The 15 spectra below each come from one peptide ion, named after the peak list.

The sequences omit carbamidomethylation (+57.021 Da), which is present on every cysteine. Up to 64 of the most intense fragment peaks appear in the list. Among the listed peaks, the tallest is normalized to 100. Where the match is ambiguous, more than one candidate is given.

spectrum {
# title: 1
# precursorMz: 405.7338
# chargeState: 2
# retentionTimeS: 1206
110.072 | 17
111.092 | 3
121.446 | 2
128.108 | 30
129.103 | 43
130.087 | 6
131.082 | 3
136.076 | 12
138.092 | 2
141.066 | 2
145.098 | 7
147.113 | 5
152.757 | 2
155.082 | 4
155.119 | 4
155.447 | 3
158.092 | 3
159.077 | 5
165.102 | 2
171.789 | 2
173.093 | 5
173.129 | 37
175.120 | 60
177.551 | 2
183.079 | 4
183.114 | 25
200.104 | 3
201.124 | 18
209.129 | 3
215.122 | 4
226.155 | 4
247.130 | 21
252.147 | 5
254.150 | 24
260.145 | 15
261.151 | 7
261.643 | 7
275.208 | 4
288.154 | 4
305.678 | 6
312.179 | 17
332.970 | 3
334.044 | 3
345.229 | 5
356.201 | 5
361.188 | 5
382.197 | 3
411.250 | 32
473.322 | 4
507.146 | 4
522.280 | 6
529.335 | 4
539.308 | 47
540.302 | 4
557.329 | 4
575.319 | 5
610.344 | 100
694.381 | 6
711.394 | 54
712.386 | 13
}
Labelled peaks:
y1 +R: 175.120
y2 +H: 312.179
y3 +V: 411.250
y4 +Q: 539.308
y5 +A: 610.344
y5^2: 305.678
y6 +T: 711.394
y6^2: 356.201
b2 +VT: 201.124
y1-17: 158.092
y4-17: 522.280
y4-17^2: 261.643
b2-18: 183.114
b3-18: 254.150
a2: 173.129
int(TA-28): 145.098
int(TA-18): 155.082
int(TA): 173.093
int(AQ): 200.104
immonium H: 110.072
Call: VTAQVHR, probability 99%

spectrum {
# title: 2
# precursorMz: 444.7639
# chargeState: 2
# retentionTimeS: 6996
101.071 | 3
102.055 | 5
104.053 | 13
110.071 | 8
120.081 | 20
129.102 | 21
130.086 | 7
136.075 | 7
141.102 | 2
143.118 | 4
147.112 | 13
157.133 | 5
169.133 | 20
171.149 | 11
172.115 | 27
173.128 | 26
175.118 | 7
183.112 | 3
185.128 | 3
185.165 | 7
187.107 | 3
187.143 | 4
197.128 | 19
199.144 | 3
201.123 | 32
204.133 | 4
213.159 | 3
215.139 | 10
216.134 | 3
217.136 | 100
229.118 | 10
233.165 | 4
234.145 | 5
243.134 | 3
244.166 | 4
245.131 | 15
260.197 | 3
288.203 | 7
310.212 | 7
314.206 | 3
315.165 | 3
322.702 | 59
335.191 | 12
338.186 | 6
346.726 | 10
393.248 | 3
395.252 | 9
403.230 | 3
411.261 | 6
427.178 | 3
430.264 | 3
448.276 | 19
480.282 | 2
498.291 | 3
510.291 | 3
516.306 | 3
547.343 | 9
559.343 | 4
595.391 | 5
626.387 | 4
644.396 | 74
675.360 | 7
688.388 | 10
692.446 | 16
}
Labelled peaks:
y1 +K: 147.112
y2 +S: 234.145
y3 +T: 335.191
y4 +L: 448.276
y5 +V: 547.343
y6 +P: 644.396
y6^2: 322.702
b2 +MI: 245.131
y1-18: 129.102
y1-17: 130.086
y2-18: 216.134
y4-18: 430.264
y6-18: 626.387
a2: 217.136
int(PV-28): 169.133
int(VL-28): 185.165
int(LT-28): 187.143
int(PV): 197.128
int(VL): 213.159
int(LT): 215.139
int(IPV): 310.212
int(VLT): 314.206
int(PVLT): 411.261
int(PVLTS): 498.291
immonium M: 104.053
Call: MIPVLTSK, probability 99%

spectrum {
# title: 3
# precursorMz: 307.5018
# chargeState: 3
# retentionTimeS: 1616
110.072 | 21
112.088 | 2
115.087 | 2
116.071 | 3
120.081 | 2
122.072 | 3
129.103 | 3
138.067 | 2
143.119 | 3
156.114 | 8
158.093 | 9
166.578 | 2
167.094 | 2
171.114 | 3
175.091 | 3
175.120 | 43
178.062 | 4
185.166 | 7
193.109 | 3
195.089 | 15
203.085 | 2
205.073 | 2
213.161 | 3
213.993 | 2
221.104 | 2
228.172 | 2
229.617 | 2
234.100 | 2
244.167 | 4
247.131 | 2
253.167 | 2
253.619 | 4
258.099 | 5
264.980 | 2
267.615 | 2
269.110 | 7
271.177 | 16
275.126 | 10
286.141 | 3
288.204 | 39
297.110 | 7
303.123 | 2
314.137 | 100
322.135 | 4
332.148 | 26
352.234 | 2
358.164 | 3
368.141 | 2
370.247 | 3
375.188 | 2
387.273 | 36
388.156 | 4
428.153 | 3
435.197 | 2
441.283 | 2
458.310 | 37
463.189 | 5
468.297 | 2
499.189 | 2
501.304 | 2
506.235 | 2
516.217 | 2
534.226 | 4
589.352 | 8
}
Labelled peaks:
y1 +R: 175.120
y2 +L: 288.204
y3 +V: 387.273
y4 +A: 458.310
y5 +M: 589.352
b2 +GH: 195.089
b3 +H: 332.148
b3^2: 166.578
b4 +M: 463.189
b5 +A: 534.226
b5^2: 267.615
y1-17: 158.093
y2-17: 271.177
y3-17: 370.247
y4-17: 441.283
b3-18: 314.137
b5-18: 516.217
a2: 167.094
a4: 435.197
int(AV-28): 143.119
int(AV): 171.114
int(MA-28): 175.091
int(VL-28): 185.166
int(MA): 203.085
int(VL): 213.161
int(HH-28): 247.131
int(HM): 269.110
int(HH): 275.126
immonium H: 110.072
immonium R-17: 112.088
Call: GHHMAVLR, probability 99%

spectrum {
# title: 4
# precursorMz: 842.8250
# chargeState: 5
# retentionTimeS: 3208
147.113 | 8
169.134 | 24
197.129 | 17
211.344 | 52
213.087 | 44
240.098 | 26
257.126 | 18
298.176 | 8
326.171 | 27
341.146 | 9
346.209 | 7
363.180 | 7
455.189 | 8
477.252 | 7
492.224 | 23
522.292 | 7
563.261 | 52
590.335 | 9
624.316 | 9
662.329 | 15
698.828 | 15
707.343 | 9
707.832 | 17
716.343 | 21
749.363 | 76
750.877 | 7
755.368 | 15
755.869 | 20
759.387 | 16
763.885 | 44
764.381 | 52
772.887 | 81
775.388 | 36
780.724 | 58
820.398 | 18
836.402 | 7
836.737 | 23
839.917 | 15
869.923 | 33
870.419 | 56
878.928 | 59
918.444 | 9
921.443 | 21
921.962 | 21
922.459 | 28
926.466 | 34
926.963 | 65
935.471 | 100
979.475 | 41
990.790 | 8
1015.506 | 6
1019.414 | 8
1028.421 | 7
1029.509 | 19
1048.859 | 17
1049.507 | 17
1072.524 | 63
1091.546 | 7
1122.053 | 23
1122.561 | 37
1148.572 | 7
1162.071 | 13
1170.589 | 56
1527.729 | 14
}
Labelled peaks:
y3 +MGR: 363.180
y4 +E: 492.224
y5 +A: 563.261
y6 +V: 662.329
y7 +S: 749.363
y8 +A: 820.398
y9 +T: 921.443
y10 +Q: 1049.507
y11 +V: 1148.572
y17^2: 921.962
y18^2 +D: 979.475
y20^2 +SV: 1072.524
y21^2 +V: 1122.053
y22^2 +P: 1170.589
y22^3: 780.724
b15^3: 624.316
y22-17^2: 1162.071
b12-18^2: 764.381
b14-18^2: 870.419
b15-18^2: 926.963
int(PV-28): 169.134
int(PV): 197.129
int(PD): 213.087
int(IPD): 326.171
int(PDIPV): 522.292
y17^2 iso1: 922.459
y21^2 iso1: 1122.561
Call: [Carbamyl]-LCRKTTERNETIPDIPVSVDNLQTHTVQTASVAEMGR, probability 90%

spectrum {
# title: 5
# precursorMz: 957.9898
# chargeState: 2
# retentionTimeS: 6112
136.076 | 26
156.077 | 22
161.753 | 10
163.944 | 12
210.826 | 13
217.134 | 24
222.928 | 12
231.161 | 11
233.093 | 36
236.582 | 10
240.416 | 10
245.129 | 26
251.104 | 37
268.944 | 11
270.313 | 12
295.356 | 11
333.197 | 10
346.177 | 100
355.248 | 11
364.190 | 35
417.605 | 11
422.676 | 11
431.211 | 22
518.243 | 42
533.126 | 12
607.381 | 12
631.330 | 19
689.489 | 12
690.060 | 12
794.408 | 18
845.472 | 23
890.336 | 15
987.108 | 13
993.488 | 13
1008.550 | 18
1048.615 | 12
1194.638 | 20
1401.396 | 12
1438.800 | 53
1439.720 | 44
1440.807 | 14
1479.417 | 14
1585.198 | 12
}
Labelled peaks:
y1 +H: 156.077
y4 +YQA: 518.243
y5 +L: 631.330
y7 +TL: 845.472
b2 +YS: 251.104
b3 +L: 364.190
b2-18: 233.093
b3-18: 346.177
int(PFW): 431.211
immonium Y: 136.076
Call: YSLLPFWYTLLYQAH, probability 90%

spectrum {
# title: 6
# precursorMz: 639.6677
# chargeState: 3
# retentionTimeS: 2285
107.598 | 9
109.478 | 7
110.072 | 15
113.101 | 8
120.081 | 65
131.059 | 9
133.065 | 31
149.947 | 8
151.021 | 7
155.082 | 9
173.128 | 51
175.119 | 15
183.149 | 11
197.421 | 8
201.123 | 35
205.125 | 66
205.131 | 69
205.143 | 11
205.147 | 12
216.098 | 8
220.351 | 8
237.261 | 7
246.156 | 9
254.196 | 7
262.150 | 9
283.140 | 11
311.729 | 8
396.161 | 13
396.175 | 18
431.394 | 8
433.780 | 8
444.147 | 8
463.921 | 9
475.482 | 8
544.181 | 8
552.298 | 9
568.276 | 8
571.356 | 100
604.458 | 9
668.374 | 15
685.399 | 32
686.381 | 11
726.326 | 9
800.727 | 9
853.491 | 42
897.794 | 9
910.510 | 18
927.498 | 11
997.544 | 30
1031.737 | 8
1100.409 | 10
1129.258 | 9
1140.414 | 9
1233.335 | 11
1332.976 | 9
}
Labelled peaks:
y1 +R: 175.119
y2 +S: 262.150
y5 +PLV: 571.356
y6 +N: 685.399
y8 +PA: 853.491
y9 +G: 910.510
y10 +S: 997.544
b2 +SL: 201.123
y6-17: 668.374
a2: 173.128
int(GP): 155.082
int(TN): 216.098
int(PAN): 283.140
immonium F: 120.081
Call: SLTNVGNSFSGPANPLVSR, probability 90%

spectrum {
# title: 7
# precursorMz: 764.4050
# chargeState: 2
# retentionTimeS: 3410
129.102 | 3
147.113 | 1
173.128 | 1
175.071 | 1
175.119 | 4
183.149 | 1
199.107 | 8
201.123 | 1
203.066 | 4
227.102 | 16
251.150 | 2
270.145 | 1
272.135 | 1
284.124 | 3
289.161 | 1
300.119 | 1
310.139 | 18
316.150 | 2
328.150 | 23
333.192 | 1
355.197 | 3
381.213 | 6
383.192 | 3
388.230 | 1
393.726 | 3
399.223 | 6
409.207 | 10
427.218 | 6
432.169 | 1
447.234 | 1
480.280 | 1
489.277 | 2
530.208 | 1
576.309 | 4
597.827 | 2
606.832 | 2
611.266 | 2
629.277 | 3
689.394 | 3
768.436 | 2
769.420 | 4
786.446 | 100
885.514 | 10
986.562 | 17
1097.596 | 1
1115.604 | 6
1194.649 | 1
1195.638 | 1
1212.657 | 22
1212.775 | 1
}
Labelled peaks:
y1 +R: 175.119
y2 +N: 289.161
y3 +V: 388.230
y4 +T: 489.277
y5 +S: 576.309
y6 +L: 689.394
y7 +P: 786.446
y7^2: 393.726
y8 +V: 885.514
y9 +T: 986.562
y10 +E: 1115.604
y11 +P: 1212.657
y11^2: 606.832
b2 +SD: 203.066
b3 +I: 316.150
y2-17: 272.135
y7-18: 768.436
y7-17: 769.420
y10-18: 1097.596
y11-18: 1194.649
y11-17: 1195.638
y11-18^2: 597.827
a2: 175.071
int(TV-28): 173.128
int(PE-28): 199.107
int(TV): 201.123
int(PE): 227.102
int(PET-18): 310.139
int(PET): 328.150
int(PLST): 399.223
int(PETV): 427.218
Call: SDIPETVPLSTVNR, probability 99%

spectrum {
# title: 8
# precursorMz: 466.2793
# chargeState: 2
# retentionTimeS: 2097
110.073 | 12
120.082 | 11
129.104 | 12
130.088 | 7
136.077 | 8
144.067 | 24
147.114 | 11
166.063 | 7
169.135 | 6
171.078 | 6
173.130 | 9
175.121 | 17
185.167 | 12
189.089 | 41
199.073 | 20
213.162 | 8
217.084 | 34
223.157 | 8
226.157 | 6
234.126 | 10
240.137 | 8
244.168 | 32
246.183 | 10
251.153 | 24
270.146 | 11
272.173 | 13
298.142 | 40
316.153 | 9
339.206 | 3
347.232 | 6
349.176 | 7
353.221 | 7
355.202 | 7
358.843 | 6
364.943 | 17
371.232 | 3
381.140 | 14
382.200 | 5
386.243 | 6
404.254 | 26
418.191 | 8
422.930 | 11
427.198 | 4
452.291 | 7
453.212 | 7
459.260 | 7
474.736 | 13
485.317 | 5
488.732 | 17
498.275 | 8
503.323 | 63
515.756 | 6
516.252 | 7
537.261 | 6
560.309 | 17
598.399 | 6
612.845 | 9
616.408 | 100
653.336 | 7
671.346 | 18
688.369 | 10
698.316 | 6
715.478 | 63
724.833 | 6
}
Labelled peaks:
y1 +K: 147.114
y2 +V: 246.183
y3 +T: 347.232
y4 +G: 404.254
y5 +V: 503.323
y6 +I: 616.408
y7 +V: 715.478
b2 +DT: 217.084
b3 +V: 316.153
y1-18: 129.104
y1-17: 130.088
y4-18: 386.243
y5-18: 485.317
y6-18: 598.399
b2-18: 199.073
b3-18: 298.142
a2: 189.089
int(VI-28): 185.167
int(VI): 213.162
int(IVGT): 371.232
Call: DTVIVGTVK, probability 99%

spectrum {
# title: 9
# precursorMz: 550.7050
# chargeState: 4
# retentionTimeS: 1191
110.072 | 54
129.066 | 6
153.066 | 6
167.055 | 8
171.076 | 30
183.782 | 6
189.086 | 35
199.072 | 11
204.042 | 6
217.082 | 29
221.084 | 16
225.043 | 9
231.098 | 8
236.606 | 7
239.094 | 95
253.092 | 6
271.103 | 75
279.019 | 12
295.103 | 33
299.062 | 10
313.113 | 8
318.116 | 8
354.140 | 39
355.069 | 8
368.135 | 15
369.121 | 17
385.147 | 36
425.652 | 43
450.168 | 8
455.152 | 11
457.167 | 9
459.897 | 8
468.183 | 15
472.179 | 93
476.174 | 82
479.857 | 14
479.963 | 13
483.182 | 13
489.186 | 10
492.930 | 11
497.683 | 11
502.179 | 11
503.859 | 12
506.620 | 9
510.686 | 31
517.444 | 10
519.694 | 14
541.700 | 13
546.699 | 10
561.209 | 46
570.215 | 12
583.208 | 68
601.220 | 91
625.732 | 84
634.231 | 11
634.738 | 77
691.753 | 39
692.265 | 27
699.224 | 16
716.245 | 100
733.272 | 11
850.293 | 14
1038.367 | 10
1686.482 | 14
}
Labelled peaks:
y2 +HD: 271.103
y3 +N: 385.147
y4 +S: 472.179
y5 +E: 601.220
y6 +D: 716.245
b2 +DT: 217.082
b3 +H: 354.140
b4 +E: 483.182
b6^2 +DH: 368.135
b7 +D: 850.293
b7^2: 425.652
b8^2 +T: 476.174
b9 +S: 1038.367
b9^2: 519.694
b10^2 +T: 570.215
b11^2 +E: 634.738
b12^2 +N: 691.753
y2-18: 253.092
y4-17: 455.152
y5-18: 583.208
y6-17: 699.224
y8-18^2: 457.167
b2-18: 199.072
b9-18^2: 510.686
b10-18^2: 561.209
b11-18^2: 625.732
b13-18^2: 733.272
a2: 189.086
int(TE): 231.098
int(ESNH): 468.183
immonium H: 110.072
Call: DTHEDHDTSTENTDESNHD via the M+1 peak, probability 90%

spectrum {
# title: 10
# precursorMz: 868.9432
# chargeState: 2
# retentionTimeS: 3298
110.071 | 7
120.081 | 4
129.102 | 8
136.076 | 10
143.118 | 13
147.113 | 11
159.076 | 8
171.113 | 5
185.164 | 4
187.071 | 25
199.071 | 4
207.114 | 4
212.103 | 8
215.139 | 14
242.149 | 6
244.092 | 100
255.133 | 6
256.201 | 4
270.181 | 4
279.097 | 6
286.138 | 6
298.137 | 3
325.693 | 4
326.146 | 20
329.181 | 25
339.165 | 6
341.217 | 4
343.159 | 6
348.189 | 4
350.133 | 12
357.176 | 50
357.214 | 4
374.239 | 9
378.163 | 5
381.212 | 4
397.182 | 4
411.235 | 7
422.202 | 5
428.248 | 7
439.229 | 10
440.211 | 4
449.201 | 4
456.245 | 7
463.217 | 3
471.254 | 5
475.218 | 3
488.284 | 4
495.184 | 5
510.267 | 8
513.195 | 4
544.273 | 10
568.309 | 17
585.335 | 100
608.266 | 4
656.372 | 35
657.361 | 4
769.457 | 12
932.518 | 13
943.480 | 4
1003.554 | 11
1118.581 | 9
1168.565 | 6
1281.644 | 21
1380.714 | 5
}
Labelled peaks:
y1 +K: 147.113
y3 +NL: 374.239
y4 +N: 488.284
y5 +P: 585.335
y6 +A: 656.372
y7 +L: 769.457
y8 +Y: 932.518
y9 +A: 1003.554
y10 +D: 1118.581
y11 +Y: 1281.644
y12 +V: 1380.714
b2 +DA: 187.071
b3 +G: 244.092
b4 +L: 357.176
b5 +V: 456.245
y1-18: 129.102
y3-17: 357.214
y4-17: 471.254
y5-17: 568.309
b4-18: 339.165
a2: 159.076
a4: 329.181
a5: 428.248
int(GL-28): 143.118
int(GL): 171.113
int(PN): 212.103
int(AGL): 242.149
int(GLV): 270.181
int(YD): 279.097
int(PNN): 326.146
int(AGLV): 341.217
int(AYL): 348.189
int(YDA): 350.133
int(VYD): 378.163
int(APNN): 397.182
int(PNNL): 439.229
int(VYDA): 449.201
int(DAYL): 463.217
int(YDAY): 513.195
immonium Y: 136.076
Call: DAGLVYDAYLAPNNLK, probability 99%

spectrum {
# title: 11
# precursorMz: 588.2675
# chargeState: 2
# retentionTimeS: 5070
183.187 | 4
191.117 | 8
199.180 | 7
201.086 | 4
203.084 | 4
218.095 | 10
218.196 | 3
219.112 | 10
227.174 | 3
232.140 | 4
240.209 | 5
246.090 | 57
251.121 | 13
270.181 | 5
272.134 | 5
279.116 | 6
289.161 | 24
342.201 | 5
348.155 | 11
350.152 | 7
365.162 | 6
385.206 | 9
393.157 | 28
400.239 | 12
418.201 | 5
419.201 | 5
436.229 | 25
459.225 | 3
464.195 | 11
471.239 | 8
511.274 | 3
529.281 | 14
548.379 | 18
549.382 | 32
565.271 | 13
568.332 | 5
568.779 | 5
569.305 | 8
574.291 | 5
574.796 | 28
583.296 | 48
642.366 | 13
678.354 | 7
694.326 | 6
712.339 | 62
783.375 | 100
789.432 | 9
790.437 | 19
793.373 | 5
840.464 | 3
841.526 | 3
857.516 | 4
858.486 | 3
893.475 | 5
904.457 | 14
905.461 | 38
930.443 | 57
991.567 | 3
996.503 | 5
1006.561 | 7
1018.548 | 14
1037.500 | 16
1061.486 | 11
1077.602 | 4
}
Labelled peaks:
y2 +GR: 232.140
y3 +G: 289.161
y4 +F: 436.229
y5 +F: 583.296
y6 +E: 712.339
y7 +A: 783.375
y8 +F: 930.443
y9 +M: 1061.486
b2 +[Carbamyl]-AM: 246.090
b3 +F: 393.157
b4 +A: 464.195
y3-17: 272.134
y4-17: 419.201
y6-18: 694.326
a2: 218.095
a3: 365.162
int(FA-28): 191.117
int(AE): 201.086
int(FA): 219.112
int(MF-28): 251.121
int(MF): 279.116
int(FAE): 348.155
int(MFA): 350.152
Call: [Carbamyl]-AMFAEFFGGR, probability 99%

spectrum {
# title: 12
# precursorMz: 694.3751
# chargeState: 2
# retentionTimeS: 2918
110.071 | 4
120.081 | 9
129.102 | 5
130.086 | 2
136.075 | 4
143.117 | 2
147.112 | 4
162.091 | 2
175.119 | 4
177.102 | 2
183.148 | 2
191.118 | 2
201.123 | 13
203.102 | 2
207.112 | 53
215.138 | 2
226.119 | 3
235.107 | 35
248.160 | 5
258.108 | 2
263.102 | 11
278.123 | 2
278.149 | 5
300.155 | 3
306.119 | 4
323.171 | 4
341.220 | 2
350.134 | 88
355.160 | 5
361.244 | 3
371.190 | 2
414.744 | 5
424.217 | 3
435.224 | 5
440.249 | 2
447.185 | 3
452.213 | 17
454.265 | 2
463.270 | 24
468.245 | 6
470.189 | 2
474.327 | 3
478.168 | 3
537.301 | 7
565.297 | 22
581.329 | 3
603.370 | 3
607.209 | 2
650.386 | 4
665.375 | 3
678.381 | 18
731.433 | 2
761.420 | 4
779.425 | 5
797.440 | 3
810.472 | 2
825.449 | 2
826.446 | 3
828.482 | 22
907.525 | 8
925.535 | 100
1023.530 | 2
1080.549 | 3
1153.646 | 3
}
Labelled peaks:
y1 +K: 147.112
y2 +T: 248.160
y3 +L: 361.244
y4 +I: 474.327
y5 +E: 603.370
y6 +Q: 731.433
y7 +P: 828.482
y7^2: 414.744
y8 +P: 925.535
y8^2: 463.270
y10 +DI: 1153.646
b2 +SF: 235.107
b3 +D: 350.134
y1-18: 129.102
y1-17: 130.086
y7-18: 810.472
y8-18: 907.525
y8-18^2: 454.265
a2: 207.112
int(LT): 215.138
int(PQ): 226.119
int(QE): 258.108
int(FD): 263.102
int(PPQ): 323.171
int(PQE): 355.160
int(QEI): 371.190
int(PPQE): 452.213
int(PQEI): 468.245
int(PPQEI): 565.297
int(PQEIL): 581.329
int(PPQEIL): 678.381
immonium F: 120.081
Call: SFDIPPQEILTK, probability 99%

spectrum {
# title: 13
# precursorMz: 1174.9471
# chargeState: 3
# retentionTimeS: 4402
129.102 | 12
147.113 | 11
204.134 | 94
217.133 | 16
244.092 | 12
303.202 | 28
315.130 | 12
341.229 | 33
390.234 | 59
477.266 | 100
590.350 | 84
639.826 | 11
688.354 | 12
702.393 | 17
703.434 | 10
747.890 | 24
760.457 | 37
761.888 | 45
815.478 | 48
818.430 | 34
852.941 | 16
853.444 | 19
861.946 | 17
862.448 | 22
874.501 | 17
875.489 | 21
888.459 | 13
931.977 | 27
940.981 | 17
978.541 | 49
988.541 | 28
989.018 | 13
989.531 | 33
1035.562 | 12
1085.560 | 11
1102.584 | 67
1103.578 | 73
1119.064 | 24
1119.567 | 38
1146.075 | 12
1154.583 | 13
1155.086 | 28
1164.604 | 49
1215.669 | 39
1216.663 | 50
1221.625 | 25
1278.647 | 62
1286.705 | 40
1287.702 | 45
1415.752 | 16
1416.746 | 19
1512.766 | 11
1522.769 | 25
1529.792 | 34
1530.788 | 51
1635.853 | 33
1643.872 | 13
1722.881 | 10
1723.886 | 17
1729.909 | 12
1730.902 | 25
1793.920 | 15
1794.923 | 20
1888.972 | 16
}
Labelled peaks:
y1 +K: 147.113
y2 +G: 204.134
y3 +V: 303.202
y4 +S: 390.234
y5 +S: 477.266
y6 +L: 590.350
y7 +I: 703.434
y8 +G: 760.457
y9 +N: 874.501
y10 +N: 988.541
y11 +N: 1102.584
y12 +L: 1215.669
y13 +A: 1286.705
y14 +E: 1415.752
y15 +N: 1529.792
y17 +SI: 1729.909
b3 +ALR: 341.229
b6 +PTY: 702.393
b7 +I: 815.478
b8 +Y: 978.541
b9 +G: 1035.562
b10 +E: 1164.604
b11 +G: 1221.625
b12 +G: 1278.647
b12^2: 639.826
b13^2 +P: 688.354
b14 +F: 1522.769
b14^2: 761.888
b15 +L: 1635.853
b15^2: 818.430
b16 +S: 1722.881
b16^2: 861.946
b17 +A: 1793.920
b18^2 +S: 940.981
b21^2 +INE: 1119.064
b22^2 +A: 1154.583
y1-18: 129.102
y11-17: 1085.560
y15-17: 1512.766
b16-18^2: 852.941
b17-18^2: 888.459
b18-18^2: 931.977
b19-17^2: 989.018
b22-17^2: 1146.075
int(NE): 244.092
int(NEA): 315.130
b16-18^2 iso1: 853.444
b16^2 iso1: 862.448
b21^2 iso1: 1119.567
b22^2 iso1: 1155.086
y12 iso1: 1216.663
y13 iso1: 1287.702
y14 iso1: 1416.746
y15 iso1: 1530.788
b16 iso1: 1723.886
b17 iso1: 1794.923
Call: ALRPTYIYGEGGPFLSASINEALNNNGILSSVGK, probability 99%

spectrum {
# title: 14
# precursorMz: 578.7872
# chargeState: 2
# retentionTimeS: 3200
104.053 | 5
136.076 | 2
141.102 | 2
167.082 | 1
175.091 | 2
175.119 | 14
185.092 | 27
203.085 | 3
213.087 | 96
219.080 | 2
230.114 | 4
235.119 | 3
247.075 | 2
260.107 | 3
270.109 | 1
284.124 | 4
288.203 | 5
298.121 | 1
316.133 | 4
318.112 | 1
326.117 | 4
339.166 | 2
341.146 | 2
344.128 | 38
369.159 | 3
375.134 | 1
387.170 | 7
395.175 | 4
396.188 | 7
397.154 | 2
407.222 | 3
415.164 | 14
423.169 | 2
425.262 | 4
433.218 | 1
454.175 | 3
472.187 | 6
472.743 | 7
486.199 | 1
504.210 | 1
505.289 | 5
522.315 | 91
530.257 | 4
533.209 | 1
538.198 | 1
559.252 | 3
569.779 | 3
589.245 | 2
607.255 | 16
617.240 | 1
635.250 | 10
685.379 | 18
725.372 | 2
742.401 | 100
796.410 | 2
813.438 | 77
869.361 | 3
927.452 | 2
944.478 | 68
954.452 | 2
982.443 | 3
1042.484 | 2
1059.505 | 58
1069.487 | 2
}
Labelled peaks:
y1 +R: 175.119
y2 +I: 288.203
y3 +H: 425.262
y4 +P: 522.315
y5 +Y: 685.379
y6 +G: 742.401
y7 +A: 813.438
y7^2: 407.222
y8 +M: 944.478
y8^2: 472.743
y9 +D: 1059.505
y9^2: 530.257
b2 +PD: 213.087
b3 +M: 344.128
b4 +A: 415.164
b5 +G: 472.187
b6 +Y: 635.250
b8 +PH: 869.361
b9 +I: 982.443
y4-17: 505.289
y6-17: 725.372
y7-17: 796.410
y8-17: 927.452
y9-17: 1042.484
b3-18: 326.117
b4-18: 397.154
b5-18: 454.175
b6-18: 617.240
a2: 185.092
a3: 316.133
a4: 387.170
a6: 607.255
a9: 954.452
prec-18^2: 569.779
int(MA-28): 175.091
int(MA): 203.085
int(DM-28): 219.080
int(PH): 235.119
int(DM): 247.075
int(MAG): 260.107
int(DMA): 318.112
int(DMAG): 375.134
int(MAGY): 423.169
immonium M: 104.053
immonium Y: 136.076
Call: PDMAGYPHIR, probability 99%

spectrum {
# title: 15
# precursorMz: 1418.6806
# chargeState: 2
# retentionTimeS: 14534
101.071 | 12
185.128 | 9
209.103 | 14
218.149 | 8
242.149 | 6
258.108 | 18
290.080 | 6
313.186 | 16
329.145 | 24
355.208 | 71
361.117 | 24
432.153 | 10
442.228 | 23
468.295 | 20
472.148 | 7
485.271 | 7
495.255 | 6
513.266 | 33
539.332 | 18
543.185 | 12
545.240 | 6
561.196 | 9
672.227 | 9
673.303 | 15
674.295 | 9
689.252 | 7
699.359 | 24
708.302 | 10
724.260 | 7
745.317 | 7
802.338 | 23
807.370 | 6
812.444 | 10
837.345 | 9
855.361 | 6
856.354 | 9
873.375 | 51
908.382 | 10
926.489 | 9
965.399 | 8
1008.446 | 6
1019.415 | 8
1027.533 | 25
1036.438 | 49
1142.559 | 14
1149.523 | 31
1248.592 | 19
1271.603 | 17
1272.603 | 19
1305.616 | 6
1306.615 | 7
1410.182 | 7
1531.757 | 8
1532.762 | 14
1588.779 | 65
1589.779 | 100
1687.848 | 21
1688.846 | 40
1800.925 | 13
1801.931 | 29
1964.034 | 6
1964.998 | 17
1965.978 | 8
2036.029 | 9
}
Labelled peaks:
y2 +AK: 218.149
y3 +H: 355.208
y4 +I: 468.295
y5 +A: 539.332
y6 +C: 699.359
y7 +L: 812.444
y8 +N: 926.489
y9 +T: 1027.533
y10 +D: 1142.559
y11 +E: 1271.603
y13 +LF: 1531.757
y14 +G: 1588.779
y15 +V: 1687.848
y16 +L: 1800.925
b2 +AL: 185.128
b3 +Q: 313.186
b4 +E: 442.228
b5 +A: 513.266
b6 +C: 673.303
b7 +E: 802.338
b8 +A: 873.375
b9 +Y: 1036.438
b10 +L: 1149.523
b11 +V: 1248.592
b12 +G: 1305.616
b5-18: 495.255
b8-18: 855.361
b8-17: 856.354
b9-17: 1019.415
a5: 485.271
a9: 1008.446
prec-17^2: 1410.182
int(HA): 209.103
int(LQ): 242.149
int(QE): 258.108
int(CE): 290.080
int(QEA): 329.145
int(EAC): 361.117
int(ACEA): 432.153
immonium Q: 101.071
y11 iso1: 1272.603
b12 iso1: 1306.615
y13 iso1: 1532.762
y14 iso1: 1589.779
y15 iso1: 1688.846
Call: ALQEACEAYLVGLFEDTNLCAIHAK, probability 99%

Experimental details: The biological source of the sample is Homo sapiens. The technique used to fragment the peptides was HCD.